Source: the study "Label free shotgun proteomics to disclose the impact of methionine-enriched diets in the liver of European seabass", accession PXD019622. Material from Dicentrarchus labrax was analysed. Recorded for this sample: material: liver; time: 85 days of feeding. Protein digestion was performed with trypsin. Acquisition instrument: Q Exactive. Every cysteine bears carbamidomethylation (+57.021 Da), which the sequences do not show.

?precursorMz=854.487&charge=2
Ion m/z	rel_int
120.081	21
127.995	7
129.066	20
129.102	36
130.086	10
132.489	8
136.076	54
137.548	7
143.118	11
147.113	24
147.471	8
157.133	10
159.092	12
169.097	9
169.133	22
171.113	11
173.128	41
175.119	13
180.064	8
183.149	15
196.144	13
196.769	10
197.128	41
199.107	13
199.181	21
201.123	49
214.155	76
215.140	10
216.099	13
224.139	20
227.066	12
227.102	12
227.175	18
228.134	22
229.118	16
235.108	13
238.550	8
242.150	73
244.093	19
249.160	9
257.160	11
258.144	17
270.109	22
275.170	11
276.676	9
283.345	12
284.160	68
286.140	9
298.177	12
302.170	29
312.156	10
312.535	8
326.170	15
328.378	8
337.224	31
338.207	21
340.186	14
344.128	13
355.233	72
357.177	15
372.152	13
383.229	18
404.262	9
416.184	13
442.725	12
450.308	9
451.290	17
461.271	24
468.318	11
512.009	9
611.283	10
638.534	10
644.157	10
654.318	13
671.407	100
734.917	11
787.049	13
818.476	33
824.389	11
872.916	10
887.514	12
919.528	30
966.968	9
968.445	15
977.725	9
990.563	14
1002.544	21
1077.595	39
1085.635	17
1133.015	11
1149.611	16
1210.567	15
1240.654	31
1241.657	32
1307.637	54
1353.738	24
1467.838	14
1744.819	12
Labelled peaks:
- immonium F, 120.081
- y1-H2O, 129.102
- y1-NH3, 130.086
- immonium Y, 136.076
- y1, 147.113
- a2, 214.155
- b2-H2O, 224.139
- b2, 242.150
- y2-H2O, 257.160
- y2-NH3, 258.144
- y2, 275.170
- internal PIS, 298.177
- b3-H2O, 337.224
- b3-NH3, 338.207
- b3, 355.233
- b4-H2O, 450.308
- b4-NH3, 451.290
- y4, 461.271
- b4, 468.318
- y6, 671.407
- y7, 818.476
- y8, 919.528
- y9, 990.563
- y10, 1077.595
- y11, 1240.654
- y11 13C, 1241.657
- y12, 1353.738
Top candidate: QILLYSATFPISVQK
Confidence: 0.65
Other candidates: QILLYSATFPLSVQK 0.30
These differ only by I and L, which have the same mass.